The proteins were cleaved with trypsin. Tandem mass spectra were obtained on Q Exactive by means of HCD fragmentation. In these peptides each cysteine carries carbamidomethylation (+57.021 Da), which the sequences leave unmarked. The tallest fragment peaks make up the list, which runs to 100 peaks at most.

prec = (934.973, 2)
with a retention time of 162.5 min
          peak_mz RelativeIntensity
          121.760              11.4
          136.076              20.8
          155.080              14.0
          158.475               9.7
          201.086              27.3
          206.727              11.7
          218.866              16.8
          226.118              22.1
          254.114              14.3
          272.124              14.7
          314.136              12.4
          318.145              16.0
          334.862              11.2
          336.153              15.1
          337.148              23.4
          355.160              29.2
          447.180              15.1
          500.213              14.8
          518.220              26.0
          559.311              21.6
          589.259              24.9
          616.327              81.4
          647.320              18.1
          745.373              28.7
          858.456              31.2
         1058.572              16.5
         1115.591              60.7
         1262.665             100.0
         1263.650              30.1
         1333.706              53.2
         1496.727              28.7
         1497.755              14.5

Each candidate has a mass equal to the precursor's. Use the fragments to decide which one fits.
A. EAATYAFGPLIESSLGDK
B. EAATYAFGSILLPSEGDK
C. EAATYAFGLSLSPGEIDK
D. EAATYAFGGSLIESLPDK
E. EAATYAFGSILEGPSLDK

Option E.

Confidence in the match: 99%
Fragment ions:
- 136.08: imm(Y)
- 155.08: internal GP
- 201.09: b2
- 254.11: b3-18
- 272.12: b3
- 318.15: internal ATY-18
- 336.15: internal ATY
- 355.16: b4-18
- 518.22: b5-18
- 559.31: y5
- 589.26: b6-18
- 616.33: y6
- 745.37: y7
- 858.46: y8
- 1058.57: y10
- 1115.59: y11
- 1262.67: y12
- 1333.71: y13